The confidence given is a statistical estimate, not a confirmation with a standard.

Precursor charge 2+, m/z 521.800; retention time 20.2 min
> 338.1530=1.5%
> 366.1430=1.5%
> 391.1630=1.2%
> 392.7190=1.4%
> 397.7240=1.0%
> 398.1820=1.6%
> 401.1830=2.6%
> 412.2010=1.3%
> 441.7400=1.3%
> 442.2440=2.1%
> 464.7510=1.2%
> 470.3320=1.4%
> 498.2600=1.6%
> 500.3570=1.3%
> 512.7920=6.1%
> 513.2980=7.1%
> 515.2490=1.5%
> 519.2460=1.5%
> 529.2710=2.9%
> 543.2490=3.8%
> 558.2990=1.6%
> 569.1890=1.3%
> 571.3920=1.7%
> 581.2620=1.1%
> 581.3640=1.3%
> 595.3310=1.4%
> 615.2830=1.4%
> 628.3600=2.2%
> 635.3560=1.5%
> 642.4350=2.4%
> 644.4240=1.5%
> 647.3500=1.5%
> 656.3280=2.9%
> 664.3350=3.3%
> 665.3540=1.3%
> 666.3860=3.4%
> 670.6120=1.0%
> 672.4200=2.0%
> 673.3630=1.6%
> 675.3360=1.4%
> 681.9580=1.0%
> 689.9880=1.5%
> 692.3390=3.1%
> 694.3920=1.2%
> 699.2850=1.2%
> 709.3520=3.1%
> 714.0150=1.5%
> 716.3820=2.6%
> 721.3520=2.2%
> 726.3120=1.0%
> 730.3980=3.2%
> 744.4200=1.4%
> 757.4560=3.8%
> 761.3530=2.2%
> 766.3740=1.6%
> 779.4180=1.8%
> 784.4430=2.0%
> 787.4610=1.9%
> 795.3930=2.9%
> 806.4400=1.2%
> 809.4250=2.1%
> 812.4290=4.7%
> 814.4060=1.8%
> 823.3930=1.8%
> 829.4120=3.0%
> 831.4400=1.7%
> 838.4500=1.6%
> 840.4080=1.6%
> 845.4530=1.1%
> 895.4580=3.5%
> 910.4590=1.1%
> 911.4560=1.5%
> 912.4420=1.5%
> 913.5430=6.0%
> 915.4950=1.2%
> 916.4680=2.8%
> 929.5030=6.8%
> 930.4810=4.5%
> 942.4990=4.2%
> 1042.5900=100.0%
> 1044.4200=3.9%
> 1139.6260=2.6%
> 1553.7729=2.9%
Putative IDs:
1. ERDAAIRVL	confident
Mods: none; Matched intensity: 53%; Backbone bonds with an ion: 7 of 8; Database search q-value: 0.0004; Source protein: Spatacsin (SPG11, Q96JI7); Neutral mass: 1041.585 Da; Residues whose order the peaks leave open: V8-L9
Fragment assignments: 500.3570 = y4, 571.3920 = y5, 642.4350 = y6, 757.4560 = y7, 913.5430 = y8, 401.1830 = b3, 543.2490 = b5, 656.3280 = b6, 812.4290 = b7, 795.3930 = b7-NH3, 397.7240 = b7-H2O++, 515.2490 = a5, 784.4430 = a7, 512.7920 = p-H2O++, 513.2980 = p-NH3++, 1042.5900 = p

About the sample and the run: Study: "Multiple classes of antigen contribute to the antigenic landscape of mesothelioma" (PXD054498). Sample from Homo sapiens. Sample conditions: material: pleural effusion cells; clinical group: epithelioid malignant pleural mesothelioma; extract: HLA class I peptides (W6/32 immunoprecipitation). The analysis was done without digesting the sample with a protease. Acquired on Bruker Daltonics timsTOF series.